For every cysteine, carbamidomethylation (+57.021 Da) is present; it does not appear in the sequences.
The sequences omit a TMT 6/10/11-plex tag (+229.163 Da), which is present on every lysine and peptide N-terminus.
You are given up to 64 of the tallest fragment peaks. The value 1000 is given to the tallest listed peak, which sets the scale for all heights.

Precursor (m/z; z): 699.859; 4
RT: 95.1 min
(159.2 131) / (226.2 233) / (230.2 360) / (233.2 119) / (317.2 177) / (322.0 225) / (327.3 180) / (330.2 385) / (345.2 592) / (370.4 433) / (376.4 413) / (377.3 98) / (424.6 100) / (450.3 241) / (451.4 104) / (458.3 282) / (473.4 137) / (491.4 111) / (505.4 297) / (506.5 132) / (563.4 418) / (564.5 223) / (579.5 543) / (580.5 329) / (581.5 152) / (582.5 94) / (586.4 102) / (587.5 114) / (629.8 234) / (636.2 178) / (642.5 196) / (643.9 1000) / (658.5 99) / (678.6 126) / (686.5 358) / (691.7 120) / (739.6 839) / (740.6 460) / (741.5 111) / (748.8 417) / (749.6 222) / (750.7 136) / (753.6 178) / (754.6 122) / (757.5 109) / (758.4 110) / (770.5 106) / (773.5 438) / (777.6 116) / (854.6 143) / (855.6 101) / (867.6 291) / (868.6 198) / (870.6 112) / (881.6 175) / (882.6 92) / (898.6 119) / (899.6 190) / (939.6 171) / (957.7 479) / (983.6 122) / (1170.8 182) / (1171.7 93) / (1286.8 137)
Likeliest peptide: GYIW[Trp->Kynurenin]NYGTLPQTWEDPHEK
Certainty: probable, 90%
Mods: oxidation to kynurenine on W4
Explained intensity: 38%
Backbone bonds with an ion: 11 of 18
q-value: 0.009
Protein match: Inorganic pyrophosphatase 2, mitochondrial (PPA2, Q9H2U2)
Taxon: Homo sapiens
Measured neutral mass: 2795.407 Da
Matched peaks: {"376.4": "y1", "505.4": "y2", "642.5": "y3", "322.0": "y3++", "739.6": "y4", "370.4": "y4++", "854.6": "y5", "983.6": "y6", "748.8": "y10++", "450.3": "b2", "563.4": "b3", "753.6": "b4", "867.6": "b5", "1170.8": "b8-H2O", "898.6": "b13-H2O++", "159.2": "Imm-W", "377.3": "y1 iso1", "506.5": "y2 iso1", "740.6": "y4 iso1", "868.6": "b5 iso1", "1171.7": "b8-H2O iso1"}

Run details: The analysed material came from Homo sapiens. Digested with trypsin. Acquisition: HCD on Orbitrap Fusion. Fragments were measured at unit resolution, so match them within 0.5 m/z.